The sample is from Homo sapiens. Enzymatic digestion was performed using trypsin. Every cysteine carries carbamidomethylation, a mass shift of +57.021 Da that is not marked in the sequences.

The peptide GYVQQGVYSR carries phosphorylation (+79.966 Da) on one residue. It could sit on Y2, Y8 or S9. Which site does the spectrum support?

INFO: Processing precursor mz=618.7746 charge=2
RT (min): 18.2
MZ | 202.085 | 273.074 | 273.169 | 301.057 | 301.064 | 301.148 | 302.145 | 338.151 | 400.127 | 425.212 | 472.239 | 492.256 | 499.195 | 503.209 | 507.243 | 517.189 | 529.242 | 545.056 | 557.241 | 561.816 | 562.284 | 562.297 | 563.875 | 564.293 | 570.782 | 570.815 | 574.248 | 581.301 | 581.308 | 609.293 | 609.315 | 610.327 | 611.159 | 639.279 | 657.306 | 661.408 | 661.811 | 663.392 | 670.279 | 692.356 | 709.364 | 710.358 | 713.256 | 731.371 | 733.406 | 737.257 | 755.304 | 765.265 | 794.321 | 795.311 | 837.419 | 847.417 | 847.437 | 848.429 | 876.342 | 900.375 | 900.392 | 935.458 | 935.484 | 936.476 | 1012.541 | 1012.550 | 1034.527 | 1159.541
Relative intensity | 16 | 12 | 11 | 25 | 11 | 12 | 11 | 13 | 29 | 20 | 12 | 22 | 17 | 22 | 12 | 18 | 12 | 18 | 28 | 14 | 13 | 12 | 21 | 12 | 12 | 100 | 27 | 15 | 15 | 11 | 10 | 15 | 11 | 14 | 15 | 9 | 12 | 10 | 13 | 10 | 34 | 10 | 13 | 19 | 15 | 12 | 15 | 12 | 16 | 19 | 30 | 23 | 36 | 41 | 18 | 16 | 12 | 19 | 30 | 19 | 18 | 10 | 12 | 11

The ions b3 at 400.127, y6 at 709.364 and y7 at 837.419 fit Y2 and not Y8. It is Y2, and not S9, that fits b3 at 400.127, y6 at 709.364 and y7 at 837.419. The site of modification is Y2; the peptide is GY(ph)VQQGVYSR.

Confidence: secure, 99%
Ion assignments: 301.057: b2, 400.127: b3, 425.212: y3, 581.301: y5, 709.364: y6, 713.256: b6, 794.321: b7-H2O, 795.311: b7-NH3, 837.419: y7, 936.476: y8